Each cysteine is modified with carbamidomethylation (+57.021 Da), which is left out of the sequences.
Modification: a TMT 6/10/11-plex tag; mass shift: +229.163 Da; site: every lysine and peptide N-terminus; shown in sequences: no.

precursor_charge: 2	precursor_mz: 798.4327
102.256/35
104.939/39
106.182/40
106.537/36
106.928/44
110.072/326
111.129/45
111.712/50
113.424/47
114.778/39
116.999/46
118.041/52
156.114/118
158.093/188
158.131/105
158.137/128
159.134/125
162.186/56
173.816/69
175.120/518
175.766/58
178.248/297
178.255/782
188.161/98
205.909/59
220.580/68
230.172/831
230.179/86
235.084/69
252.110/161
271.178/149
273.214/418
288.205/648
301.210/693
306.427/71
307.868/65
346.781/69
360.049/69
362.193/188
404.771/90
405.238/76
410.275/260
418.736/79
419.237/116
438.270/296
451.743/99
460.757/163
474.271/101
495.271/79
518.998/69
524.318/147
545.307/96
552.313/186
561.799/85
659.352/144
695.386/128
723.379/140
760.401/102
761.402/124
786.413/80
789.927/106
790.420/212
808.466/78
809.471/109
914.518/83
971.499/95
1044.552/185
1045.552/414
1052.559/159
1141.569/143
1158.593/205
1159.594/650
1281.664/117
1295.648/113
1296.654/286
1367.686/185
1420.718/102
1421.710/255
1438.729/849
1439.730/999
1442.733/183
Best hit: AHNGNLTNAGELR
Estimated confidence: confident
Competing matches: none close
Chemical formula: C63[13C]4H111N22[15N]O22 | Calculated monoisotopic mass: 1594.8379 Da | Precursor error: +8.1 ppm | Intensity explained: 41% | Bonds covered: 10 of 12 | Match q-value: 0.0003 | Protein match: Amidophosphoribosyltransferase (purF, B8FP02) | Location: 114-126 | Organism: Desulfitobacterium hafniense | Stretches of unproven order: G4-N5, G10-E11
Fragment ions: 175.12 is y1; 288.21 is y2; 474.27 is y4; 545.31 is y5; 659.35 is y6; 760.40 is y7; 1044.55 is y10; 1158.59 is y11; 1295.65 is y12; 301.21 is b1; 438.27 is b2; 552.31 is b3; 723.38 is b5; 418.74 is b6 2+; 561.80 is b9 2+; 158.09 is y1-NH3; 271.18 is y2-NH3; 1141.57 is y11-NH3; 273.21 is a1; 410.28 is a2; 524.32 is a3; 695.39 is a5; 110.07 is H immonium; 230.17 is cleaved tag

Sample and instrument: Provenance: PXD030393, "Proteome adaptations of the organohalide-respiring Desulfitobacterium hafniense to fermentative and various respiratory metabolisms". The sample analysed here came from Desulfitobacterium hafniense DCB-2. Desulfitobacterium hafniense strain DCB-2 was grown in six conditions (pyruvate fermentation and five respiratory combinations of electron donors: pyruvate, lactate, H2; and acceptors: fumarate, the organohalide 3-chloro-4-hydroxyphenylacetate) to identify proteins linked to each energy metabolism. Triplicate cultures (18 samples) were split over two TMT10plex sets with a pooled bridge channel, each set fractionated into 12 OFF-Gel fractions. Recorded for this sample: strain: DCB-2; material: cells; extract: OFF-Gel peptide fraction; fraction: 09. Proteolysis was carried out with trypsin. Acquisition: HCD on Orbitrap Fusion Lumos.